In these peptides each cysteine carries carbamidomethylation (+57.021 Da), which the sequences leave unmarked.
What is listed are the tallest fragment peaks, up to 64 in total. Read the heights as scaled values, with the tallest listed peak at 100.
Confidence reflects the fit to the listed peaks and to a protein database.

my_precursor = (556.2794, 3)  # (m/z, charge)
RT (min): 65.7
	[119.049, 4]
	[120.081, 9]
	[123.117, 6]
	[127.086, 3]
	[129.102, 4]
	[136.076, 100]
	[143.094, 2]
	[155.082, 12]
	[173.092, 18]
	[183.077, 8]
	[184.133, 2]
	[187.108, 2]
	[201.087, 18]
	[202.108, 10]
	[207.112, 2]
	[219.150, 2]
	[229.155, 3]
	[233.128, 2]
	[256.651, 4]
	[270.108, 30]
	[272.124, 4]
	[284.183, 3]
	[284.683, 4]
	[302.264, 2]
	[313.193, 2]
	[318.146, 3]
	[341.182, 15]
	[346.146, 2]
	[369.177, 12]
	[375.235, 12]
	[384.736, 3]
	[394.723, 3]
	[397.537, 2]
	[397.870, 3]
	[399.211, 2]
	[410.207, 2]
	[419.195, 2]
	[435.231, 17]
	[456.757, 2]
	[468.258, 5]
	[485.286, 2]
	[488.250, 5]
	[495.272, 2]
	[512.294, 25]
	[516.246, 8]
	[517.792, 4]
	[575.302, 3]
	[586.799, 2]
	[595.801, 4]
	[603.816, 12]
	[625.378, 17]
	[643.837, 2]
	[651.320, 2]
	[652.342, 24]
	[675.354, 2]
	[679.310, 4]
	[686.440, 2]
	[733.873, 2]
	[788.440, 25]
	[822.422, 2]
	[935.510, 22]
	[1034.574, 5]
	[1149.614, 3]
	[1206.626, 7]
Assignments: [(375.235, "y3 +SRL"), (512.294, "y4 +H"), (256.651, "y4^2+"), (625.378, "y5 +L"), (313.193, "y5^2+"), (788.440, "y6 +Y"), (394.723, "y6^2+"), (935.510, "y7 +F"), (468.258, "y7^2+"), (1034.574, "y8 +V"), (517.792, "y8^2+"), (1149.614, "y9 +D"), (575.302, "y9^2+"), (1206.626, "y10 +G"), (603.816, "y10^2+"), (652.342, "y11^2+ +P"), (435.231, "y11^3+"), (733.873, "y12^2+ +Y"), (201.087, "b2 +EA"), (495.272, "y4-NH3"), (183.077, "b2-H2O"), (173.092, "a2"), (127.086, "internal PG-CO"), (155.082, "internal PG"), (270.108, "internal PGD"), (272.124, "internal GDV"), (318.146, "internal YPG"), (369.177, "internal PGDV"), (410.207, "internal VFY"), (419.195, "internal GDVF"), (516.246, "internal PGDVF"), (679.310, "internal PGDVFY"), (120.081, "immonium F"), (136.076, "immonium Y")]
Proposed sequence: EAYPGDVFYLHSRL (prob. 0.99)
Modifications: none
Calculated mass: 1665.8151 Da
Share of listed intensity explained: 81%
Backbone bonds with an ion: 10 of 13
Order not shown by the fragments: E1-A2, S12-L14

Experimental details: Sample from Ectocarpus siliculosus. The sample: strain: Ec32; material: histones from isolated nuclei; extract: acid-extracted histones, SDS-PAGE gel band, protease digest. Proteins were subjected to digestion with trypsin. Fragmentation: HCD; instrument: Q Exactive HF-X.